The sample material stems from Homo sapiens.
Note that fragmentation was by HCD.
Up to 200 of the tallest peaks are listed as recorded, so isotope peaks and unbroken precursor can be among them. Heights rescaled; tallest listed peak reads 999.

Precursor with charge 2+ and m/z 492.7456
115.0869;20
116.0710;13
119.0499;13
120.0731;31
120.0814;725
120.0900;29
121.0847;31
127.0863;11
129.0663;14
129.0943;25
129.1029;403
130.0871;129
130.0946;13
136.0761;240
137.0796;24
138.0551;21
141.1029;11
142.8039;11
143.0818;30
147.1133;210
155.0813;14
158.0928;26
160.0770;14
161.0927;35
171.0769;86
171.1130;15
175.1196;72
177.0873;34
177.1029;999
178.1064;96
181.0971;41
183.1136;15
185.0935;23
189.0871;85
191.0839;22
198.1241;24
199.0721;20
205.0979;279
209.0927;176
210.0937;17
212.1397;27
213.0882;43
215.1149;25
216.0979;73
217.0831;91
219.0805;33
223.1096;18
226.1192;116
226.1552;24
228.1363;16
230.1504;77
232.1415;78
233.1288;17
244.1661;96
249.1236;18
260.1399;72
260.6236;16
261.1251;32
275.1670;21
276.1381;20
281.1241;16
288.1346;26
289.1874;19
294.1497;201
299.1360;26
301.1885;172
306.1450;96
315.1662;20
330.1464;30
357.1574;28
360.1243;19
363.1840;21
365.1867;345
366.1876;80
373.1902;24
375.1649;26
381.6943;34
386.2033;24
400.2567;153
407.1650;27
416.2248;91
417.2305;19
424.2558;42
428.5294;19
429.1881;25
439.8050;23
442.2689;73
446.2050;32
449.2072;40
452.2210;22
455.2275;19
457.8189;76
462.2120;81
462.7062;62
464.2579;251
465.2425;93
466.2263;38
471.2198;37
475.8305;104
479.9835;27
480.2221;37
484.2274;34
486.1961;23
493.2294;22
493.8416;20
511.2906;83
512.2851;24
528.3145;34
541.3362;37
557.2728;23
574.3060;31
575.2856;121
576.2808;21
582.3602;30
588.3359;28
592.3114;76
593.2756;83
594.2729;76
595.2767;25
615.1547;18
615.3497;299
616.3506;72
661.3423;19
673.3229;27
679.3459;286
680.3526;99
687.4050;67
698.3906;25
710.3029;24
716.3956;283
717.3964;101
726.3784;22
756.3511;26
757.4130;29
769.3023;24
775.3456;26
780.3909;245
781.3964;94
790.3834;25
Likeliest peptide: GFTSQVAM[Oxidation]K [99%]
PTMs: oxidation on M8
Calculated mass: 983.4746 Da
Error: +2.1 ppm
Backbone bonds with an ion: 7 of 8
Protein's organism: Homo sapiens
Observed mass: 983.477 Da
Peak assignments: 147.11 is y(1), 294.15 is y(2), 365.19 is y(3), 464.26 is y(4), 592.31 is y(5), 679.35 is y(6), 780.39 is y(7), 205.10 is b(2), 306.15 is b(3), 129.10 is y(1)-H2O, 130.09 is y(1)-NH3, 230.15 is y(2)-CH4SO, 276.14 is y(2)-H2O, 301.19 is y(3)-CH4SO, 400.26 is y(4)-CH4SO, 528.31 is y(5)-CH4SO, 575.29 is y(5)-NH3, 615.35 is y(6)-CH4SO, 661.34 is y(6)-H2O, 716.40 is y(7)-CH4SO, 381.69 is y(7)-H2O++, 455.23 is y(8)-H2O++, 288.13 is b(3)-H2O, 375.16 is b(4)-H2O, 177.10 is a(2), 484.23 is precursor-NH3++, 161.09 is internal TS-CO, 171.08 is internal TS-H2O, 171.11 is internal VA, 189.09 is internal TS, 191.08 is internal AM[Oxidation]-CO, 216.10 is internal SQ, 219.08 is internal AM[Oxidation], 228.14 is internal QV, 249.12 is internal FT, 315.17 is internal SQV, 386.20 is internal SQVA, 446.21 is internal QVAM[Oxidation], 120.08 is F immonium, 121.08 is F immonium 13C, 178.11 is a(2) 13C, 366.19 is y(3) 13C, 616.35 is y(6)-CH4SO 13C, 680.35 is y(6) 13C, 717.40 is y(7)-CH4SO 13C, 781.40 is y(7) 13C